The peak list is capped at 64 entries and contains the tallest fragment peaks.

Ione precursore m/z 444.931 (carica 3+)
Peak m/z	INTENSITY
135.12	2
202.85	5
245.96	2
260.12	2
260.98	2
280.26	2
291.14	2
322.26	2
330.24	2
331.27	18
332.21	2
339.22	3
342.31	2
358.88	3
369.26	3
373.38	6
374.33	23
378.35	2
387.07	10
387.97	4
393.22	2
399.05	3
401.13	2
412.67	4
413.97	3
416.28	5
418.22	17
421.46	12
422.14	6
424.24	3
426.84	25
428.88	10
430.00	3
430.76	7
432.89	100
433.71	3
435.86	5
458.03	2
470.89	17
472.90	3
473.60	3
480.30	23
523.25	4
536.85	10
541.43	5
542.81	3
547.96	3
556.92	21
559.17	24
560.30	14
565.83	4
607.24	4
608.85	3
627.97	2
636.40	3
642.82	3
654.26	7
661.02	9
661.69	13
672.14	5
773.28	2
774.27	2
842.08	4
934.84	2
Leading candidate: TTLTAAITSVLNK
Confidence in the match: 99%
Could also be: none
Modified residues: none
Molecular formula: C58H105N15O20
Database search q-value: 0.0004
Residues whose order the peaks leave open: L3-A6, N12-K13
Assigned peaks:
y2+	260.98
y3+	374.33
y6+	661.02
y6++	331.27
y11++	565.83
b2+	202.85
b6+	559.17
b7+	672.14
b8+	773.28
b8++	387.07
b9++	430.76
b10++	480.30
b11++	536.85
y11-H2O++	556.92
b4-H2O+	399.05
b7-H2O+	654.26

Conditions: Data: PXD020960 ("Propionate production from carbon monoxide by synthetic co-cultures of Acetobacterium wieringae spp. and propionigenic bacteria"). The study's record names Acetobacterium wieringae and Anaerotignum neopropionicum DSM 3847. Sample details: strain: Acetobacterium wieringae strain JM + Anaerotignum neopropionicum DSM 3847; material: cell pellet; treatment: carbon monoxide with 20 mM acetate; medium: basal medium with 1 mM formate, 0.1 g/L yeast extract, 20 mM acetate, CO/N2/CO2 (50:30:20) headspace; time: day 15; extract: SDS lysate, in-gel trypsin digest; fraction: gel slice 1. The digestion used trypsin. Acquisition: CID on LTQ Orbitrap. Fragment tolerance: 0.5 m/z.